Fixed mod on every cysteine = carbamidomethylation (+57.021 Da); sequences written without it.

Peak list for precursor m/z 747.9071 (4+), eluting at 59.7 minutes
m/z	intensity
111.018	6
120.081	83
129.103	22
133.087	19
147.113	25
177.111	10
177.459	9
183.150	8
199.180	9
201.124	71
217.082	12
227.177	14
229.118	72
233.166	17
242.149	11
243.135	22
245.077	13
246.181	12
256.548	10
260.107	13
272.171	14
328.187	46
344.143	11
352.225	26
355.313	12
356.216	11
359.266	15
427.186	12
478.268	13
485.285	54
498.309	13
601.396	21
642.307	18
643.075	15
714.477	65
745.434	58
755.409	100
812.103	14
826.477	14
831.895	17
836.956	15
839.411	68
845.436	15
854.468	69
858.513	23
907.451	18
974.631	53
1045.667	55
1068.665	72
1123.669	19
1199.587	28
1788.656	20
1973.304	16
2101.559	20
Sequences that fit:
1. IRLDEAGVTDEVLDSAMQAFLLEIIVK (0.90)
Intensity explained: 43%; Species: Homo sapiens; Observed mass: 2987.599 Da; Stretches of unproven order: I1-D4, E5-G7, D10-E11, V12-Q18, F20-L21, E23-I24
Ion assignments:
mz,ion
120.081,immonium F
129.103,y1-18
147.113,y1
246.181,y2
328.187,int VLD
359.266,y3
478.268,b9^2
498.309,b4
601.396,y5
714.477,y6
755.409,b7
826.477,a8
836.956,y15-18^2
854.468,b8
974.631,y8
1045.667,y9
1199.587,b11

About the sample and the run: Sample organism: Homo sapiens. Protease for the digest: trypsin. Precursors were fragmented using HCD.